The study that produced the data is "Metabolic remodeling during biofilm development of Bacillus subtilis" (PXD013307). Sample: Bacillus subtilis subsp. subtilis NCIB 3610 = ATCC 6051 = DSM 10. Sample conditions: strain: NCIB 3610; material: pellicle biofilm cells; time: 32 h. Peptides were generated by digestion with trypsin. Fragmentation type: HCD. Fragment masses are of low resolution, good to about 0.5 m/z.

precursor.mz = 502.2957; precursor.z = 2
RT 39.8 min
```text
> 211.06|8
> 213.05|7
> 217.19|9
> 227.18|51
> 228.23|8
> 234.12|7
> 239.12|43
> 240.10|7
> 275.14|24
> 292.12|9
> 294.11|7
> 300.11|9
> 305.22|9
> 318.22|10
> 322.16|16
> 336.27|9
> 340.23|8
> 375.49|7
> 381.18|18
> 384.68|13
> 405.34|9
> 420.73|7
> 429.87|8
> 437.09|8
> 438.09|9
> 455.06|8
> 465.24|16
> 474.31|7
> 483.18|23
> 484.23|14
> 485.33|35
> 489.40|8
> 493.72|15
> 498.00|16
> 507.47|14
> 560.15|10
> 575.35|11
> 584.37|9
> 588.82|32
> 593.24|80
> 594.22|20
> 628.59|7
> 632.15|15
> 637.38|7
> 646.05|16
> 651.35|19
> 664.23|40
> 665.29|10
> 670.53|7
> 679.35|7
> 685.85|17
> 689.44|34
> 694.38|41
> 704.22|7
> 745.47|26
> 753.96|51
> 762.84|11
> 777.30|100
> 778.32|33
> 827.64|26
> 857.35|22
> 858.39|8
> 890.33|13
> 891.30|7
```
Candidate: IIIAPDSFK
Probability: 99%
Mods: none | Monoisotopic mass: 1002.5750 Da | Error: +1.9 ppm | Share of listed intensity explained: 37% | Bond coverage: 7 of 8 | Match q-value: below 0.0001 | Source protein: Glycerate kinase (glxK, P42100) | Protein's organism: Bacillus subtilis | Order not fixed by the main ion series: P5-D6
Labelled peaks: 227.18 is b2, 294.11 is y2, 322.16 is b3-H2O, 340.23 is b3, 381.18 is y3, 593.24 is y5, 594.22 is y5 isotope, 664.23 is y6, 665.29 is y6 isotope, 777.30 is y7, 778.32 is y7 isotope, 857.35 is b8, 858.39 is b8 isotope, 890.33 is y8, 891.30 is y8 isotope